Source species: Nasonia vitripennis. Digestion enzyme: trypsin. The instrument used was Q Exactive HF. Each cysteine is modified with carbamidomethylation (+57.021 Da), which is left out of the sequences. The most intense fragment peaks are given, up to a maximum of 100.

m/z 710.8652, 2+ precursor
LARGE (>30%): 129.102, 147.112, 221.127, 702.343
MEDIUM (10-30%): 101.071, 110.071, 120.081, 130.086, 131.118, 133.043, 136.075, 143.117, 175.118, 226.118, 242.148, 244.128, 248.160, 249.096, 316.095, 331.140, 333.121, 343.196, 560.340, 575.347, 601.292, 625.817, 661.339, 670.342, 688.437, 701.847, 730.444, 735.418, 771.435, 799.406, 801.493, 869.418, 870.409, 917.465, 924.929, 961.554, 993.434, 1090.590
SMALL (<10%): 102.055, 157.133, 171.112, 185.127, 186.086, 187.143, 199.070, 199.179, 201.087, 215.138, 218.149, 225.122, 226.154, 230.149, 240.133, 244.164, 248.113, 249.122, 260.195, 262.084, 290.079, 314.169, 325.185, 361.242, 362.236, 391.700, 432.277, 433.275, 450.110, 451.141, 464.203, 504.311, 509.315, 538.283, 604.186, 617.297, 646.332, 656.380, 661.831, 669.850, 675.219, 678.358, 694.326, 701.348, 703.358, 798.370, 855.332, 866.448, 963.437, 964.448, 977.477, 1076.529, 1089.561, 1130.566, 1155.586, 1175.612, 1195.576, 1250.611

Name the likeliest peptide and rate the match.
#1 VACECIIAAASKK, 99%

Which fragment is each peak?
102.055 = immonium E; 129.102 = y1-H2O; 130.086 = y1-NH3; 133.043 = immonium C(cam); 143.117 = a2; 147.112 = y1; 171.112 = b2; 331.140 = b3; 362.236 = y3; 433.275 = y4; 450.110 = int(CEC); 504.311 = y5; 575.347 = y6; 617.297 = y11-NH3++; 625.817 = y11++; 661.339 = y12++; 688.437 = y7; 702.343 = precursor-NH3++; 961.554 = y9; 1090.590 = y10; 1250.611 = y11
Looks chimeric with: QGM(+15.99)CQAGIGAAITK, charge 2, m/z 711.35; its peaks: 186.086 = b2; 248.160 = y2; 333.121 = b3; 361.242 = y3; 432.277 = y4; 560.340 = y6; 730.444 = y8; 1089.561 = y11